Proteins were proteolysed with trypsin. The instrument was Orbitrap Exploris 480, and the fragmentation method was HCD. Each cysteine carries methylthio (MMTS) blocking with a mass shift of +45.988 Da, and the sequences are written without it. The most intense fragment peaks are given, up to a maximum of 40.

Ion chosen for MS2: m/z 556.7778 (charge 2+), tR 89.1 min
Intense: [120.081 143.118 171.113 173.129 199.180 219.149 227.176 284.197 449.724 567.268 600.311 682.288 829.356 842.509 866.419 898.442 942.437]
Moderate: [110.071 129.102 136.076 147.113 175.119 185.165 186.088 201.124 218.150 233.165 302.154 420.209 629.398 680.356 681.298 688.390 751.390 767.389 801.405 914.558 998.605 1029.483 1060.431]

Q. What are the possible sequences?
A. AVIFCLSADK
Conf.: high

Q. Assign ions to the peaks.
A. 120.081 -> F immonium | 129.102 -> y1-18 | 143.118 -> a2 | 147.113 -> y1 | 171.113 -> b2 | 284.197 -> b3 | 420.209 -> y4 | 682.288 -> y6 | 829.356 -> y7 | 942.437 -> y8

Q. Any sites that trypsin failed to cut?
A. Zero.